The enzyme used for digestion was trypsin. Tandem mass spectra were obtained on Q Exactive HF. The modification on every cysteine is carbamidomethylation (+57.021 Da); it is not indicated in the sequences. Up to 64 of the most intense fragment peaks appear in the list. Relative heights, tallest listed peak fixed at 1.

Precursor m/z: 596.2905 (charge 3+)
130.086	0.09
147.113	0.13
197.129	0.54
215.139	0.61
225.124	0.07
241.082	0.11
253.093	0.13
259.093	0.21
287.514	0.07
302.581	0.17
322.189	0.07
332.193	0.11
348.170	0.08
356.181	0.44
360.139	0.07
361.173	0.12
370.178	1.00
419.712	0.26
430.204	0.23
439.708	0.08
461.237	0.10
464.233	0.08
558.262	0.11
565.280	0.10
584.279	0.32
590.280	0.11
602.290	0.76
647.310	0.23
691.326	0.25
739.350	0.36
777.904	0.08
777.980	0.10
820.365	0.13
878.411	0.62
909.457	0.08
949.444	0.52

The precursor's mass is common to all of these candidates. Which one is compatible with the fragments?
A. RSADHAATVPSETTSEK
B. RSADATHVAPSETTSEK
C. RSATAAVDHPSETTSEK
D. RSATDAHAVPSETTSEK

(B)

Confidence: 99%
Ion assignments:
mz,ion
130.086,y1-17
147.113,y1
361.173,b7-18^2
370.178,b7^2
419.712,b8^2
430.204,b4
439.708,y8^2
464.233,y4
565.280,y5
584.279,b6-18
590.280,prec-18^3
602.290,b6
739.350,b7
878.411,y8
909.457,b9
949.444,y9